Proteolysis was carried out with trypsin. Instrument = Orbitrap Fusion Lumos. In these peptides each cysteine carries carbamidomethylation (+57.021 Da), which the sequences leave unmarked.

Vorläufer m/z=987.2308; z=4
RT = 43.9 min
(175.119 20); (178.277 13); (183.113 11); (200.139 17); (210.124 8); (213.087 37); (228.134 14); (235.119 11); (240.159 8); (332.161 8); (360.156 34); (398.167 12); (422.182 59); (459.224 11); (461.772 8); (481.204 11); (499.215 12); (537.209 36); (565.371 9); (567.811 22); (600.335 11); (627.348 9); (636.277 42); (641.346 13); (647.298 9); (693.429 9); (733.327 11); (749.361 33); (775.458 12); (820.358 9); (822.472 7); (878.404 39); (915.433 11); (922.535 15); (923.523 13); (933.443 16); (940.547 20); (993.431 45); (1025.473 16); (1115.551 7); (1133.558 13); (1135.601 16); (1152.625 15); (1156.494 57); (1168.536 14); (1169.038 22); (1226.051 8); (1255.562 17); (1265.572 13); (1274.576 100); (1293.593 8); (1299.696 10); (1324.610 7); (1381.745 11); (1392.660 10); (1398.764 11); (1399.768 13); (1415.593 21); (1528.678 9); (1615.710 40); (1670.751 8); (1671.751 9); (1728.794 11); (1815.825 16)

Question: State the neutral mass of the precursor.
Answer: In daltons, 3944.894, from (m/z − 1.00728) × 4.

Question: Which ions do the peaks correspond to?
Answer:
1274.576,y22^2
422.182,y3
1156.494,y9
993.431,y8
636.277,y5
1615.710,y13
878.404,y7
213.087,internal PD
537.209,y4
360.156,internal PDF
749.361,y6
567.811,b10-H2O^2
1169.038,y20^2 isotope
1415.593,y11
940.547,b8
175.119,y1
1255.562,y10
200.139,a2
1135.601,b10-NH3
1815.825,y15
1025.473,y17^2
1152.625,b10
922.535,b8-H2O
228.134,b2
1168.536,y20^2
1265.572,y22-H2O^2
923.523,b8-NH3
1399.768,b12 isotope
641.346,b11-H2O^2
499.215,internal PDGQT
398.167,internal PDGQ
1398.764,b12
235.119,internal PH
459.224,internal PDFV
1381.745,b12-NH3
1728.794,y14
1299.696,b11
565.371,b5-NH3
1528.678,y12
693.429,b6-NH3
461.772,b8-H2O^2
210.124,b2-H2O
1226.051,y21^2
822.472,b7-NH3

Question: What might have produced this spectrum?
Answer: QVIKLQETPDFVPDGQTPHSISLCVYDELVDSCR 0.99

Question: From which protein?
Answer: DNA replication licensing factor MCM4 (MCM4, P30665), residues 395 to 428.